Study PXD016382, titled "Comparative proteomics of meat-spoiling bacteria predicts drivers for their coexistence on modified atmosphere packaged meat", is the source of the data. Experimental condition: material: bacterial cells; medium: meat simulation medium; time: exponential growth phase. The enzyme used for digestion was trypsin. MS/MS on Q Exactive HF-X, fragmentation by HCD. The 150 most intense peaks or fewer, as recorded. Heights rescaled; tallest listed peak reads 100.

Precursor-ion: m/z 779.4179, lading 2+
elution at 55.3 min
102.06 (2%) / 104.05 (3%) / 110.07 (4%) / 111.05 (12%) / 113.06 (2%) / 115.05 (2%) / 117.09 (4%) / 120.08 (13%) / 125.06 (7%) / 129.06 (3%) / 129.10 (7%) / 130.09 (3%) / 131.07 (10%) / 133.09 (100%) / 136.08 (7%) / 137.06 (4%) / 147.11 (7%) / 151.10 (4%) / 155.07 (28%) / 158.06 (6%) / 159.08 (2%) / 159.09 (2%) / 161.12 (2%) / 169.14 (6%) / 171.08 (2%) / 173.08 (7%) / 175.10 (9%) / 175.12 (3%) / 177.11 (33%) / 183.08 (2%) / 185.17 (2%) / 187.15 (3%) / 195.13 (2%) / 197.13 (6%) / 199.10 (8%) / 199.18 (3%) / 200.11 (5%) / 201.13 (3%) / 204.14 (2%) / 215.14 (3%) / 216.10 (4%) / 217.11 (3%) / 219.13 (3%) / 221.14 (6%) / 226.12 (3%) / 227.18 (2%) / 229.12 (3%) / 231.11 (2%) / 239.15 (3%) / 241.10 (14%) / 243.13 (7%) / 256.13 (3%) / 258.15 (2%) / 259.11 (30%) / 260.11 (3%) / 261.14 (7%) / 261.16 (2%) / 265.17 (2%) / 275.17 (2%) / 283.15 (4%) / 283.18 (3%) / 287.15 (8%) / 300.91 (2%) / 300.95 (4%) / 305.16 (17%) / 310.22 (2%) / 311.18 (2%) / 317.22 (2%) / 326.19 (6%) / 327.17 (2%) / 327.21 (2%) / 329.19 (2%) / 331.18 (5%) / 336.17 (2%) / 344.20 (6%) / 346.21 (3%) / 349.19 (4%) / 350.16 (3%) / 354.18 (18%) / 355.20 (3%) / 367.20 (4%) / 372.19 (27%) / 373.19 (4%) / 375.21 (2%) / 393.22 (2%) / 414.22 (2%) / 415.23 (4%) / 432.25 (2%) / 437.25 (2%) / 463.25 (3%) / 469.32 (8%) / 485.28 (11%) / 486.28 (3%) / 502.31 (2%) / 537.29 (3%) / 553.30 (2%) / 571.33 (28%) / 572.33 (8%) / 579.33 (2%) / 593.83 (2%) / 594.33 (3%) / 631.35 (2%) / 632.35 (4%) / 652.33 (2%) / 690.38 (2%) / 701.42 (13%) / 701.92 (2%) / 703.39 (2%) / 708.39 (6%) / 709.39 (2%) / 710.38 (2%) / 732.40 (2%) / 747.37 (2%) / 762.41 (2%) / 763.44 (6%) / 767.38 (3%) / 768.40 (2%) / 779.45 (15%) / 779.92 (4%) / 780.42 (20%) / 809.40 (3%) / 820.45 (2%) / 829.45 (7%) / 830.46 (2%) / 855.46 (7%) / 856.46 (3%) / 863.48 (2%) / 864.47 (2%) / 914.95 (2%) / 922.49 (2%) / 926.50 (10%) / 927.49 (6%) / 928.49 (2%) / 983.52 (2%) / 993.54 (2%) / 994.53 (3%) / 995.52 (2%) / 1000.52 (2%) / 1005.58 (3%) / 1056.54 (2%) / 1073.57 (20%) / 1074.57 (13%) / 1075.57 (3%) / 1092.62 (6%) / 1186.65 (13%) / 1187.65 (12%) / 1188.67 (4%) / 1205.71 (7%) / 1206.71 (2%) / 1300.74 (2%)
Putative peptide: [Carbamyl]-NTIIFAFHPQAQK, probability 0.90
Mods: carbamylation on the N-terminus
Chemical formula: C72H108N20O19
Explained intensity: 35%
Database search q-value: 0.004
Source protein: Aldehyde-alcohol dehydrogenase (adhE, A0AB35G039)
Protein's organism: Leuconostoc gelidum
Neutral mass: 1556.821 Da
Residues the ladder does not order: P9-Q10
Annotated peaks: 259.11 is b2, 571.33 is y5, 372.19 is b3, 1073.57 is y9, 354.18 is b3-H2O, 241.10 is b2-H2O, 1186.65 is y10, 120.08 is imm(F), 1074.57 is y9 iso1, 1187.65 is y10 iso1, 485.28 is b4, 926.50 is y8, 572.33 is y5 iso1, 855.46 is y7, 129.10 is y1-H2O, 147.11 is y1, 708.39 is y6, 927.49 is y8 iso1, 344.20 is a3, 158.06 is b1, 373.19 is b3 iso1, 110.07 is imm(H), 1188.67 is y10 iso2, 486.28 is b4 iso1, 260.11 is b2 iso1, 130.09 is y1-NH3, 1075.57 is y9 iso2, 537.29 is y9^2, 856.46 is y7 iso1, 594.33 is y10^2 iso1, 346.21 is y3, 709.39 is y6 iso1, 703.39 is b6, 593.83 is y10^2, 231.11 is a2, 329.19 is y3-NH3, 1056.54 is y9-NH3, 258.15 is y2-NH3, 275.17 is y2, 928.49 is y8 iso2